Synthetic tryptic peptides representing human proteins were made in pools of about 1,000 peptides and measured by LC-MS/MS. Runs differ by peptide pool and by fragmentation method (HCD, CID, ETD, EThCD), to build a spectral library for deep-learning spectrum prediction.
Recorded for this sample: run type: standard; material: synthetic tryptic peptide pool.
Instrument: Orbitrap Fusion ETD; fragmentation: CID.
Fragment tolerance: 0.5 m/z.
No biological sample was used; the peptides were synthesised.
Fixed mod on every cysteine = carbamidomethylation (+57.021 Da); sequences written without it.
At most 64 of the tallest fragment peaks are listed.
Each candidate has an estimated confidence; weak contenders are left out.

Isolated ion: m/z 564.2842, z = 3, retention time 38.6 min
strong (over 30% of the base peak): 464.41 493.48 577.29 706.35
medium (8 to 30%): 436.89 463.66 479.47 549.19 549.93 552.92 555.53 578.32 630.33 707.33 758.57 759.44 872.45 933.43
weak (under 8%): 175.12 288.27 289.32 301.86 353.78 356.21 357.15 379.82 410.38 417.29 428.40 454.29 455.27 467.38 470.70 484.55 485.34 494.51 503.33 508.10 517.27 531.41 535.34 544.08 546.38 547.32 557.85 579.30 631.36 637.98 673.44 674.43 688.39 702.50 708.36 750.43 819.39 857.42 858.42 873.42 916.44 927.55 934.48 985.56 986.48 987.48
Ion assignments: y1 +R = 175.12; y2 +I = 288.27; y3 +E = 417.29; y4 +C = 577.29; y5 +E = 706.35; y6 +L = 819.39; y6^2+ = 410.38; y7 +N = 933.43; y7^2+ = 467.38; y8^2+ +Q = 531.41; b3 +KLD = 357.15; b4 +C = 517.27; b5 +I = 630.33; b6^2+ +Q = 379.82; b7 +N = 872.45; b7^2+ = 436.89; b8 +L = 985.56; b8^2+ = 493.48; b9^2+ +E = 557.85; b10^2+ +C = 637.98; b11^2+ +E = 702.50; y5-18 = 688.39; b9-18^2+ or b9-17^2+ = 549.19; b6 or b12^2+ = 758.57; y4 13C = 578.32; b5 13C = 631.36; y5 13C = 707.33; b7 13C = 873.42; y7 13C = 934.48
Hits: {"KLDCIQNLECEIR": 0.99}
Elemental formula: C69H119N21O24S2; Theoretical neutral mass: 1689.8178 Da; Bonds covered: 10 of 12; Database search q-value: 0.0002; Measured neutral mass: 1689.831 Da; Order not shown by the fragments: K1-D3